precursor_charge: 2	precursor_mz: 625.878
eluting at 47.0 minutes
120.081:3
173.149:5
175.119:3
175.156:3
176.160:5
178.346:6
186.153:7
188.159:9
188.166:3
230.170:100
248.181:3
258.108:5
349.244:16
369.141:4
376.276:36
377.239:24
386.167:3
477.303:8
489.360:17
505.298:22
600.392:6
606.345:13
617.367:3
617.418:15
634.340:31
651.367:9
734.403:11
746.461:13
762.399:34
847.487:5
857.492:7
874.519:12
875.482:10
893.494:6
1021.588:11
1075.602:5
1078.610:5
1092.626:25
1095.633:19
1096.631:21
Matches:
1. (+229.16)-FQEAAVK(+229.16) - tentative
Annotated peaks:
  120.081 imm. F
  230.170 whole tag
  258.108 int. QE
  349.244 a1
  376.276 y1
  377.239 b1
  477.303 a2
  505.298 b2
  600.392 y4-NH3
  606.345 a3
  617.367 parent-NH3++
  617.418 y4
  634.340 b3
  746.461 y5
  847.487 a6
  857.492 y6-NH3
  874.519 y6
  875.482 b6

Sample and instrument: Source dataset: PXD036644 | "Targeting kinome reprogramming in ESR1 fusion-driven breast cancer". Organisms in this study: Homo sapiens and Mus musculus. Conditions of this sample: material: patient-derived xenograft tumor; clinical group: ER-positive breast cancer; fraction: 05. Digestion of the proteins employed trypsin. MS instrument: LTQ Orbitrap | fragmentation: HCD.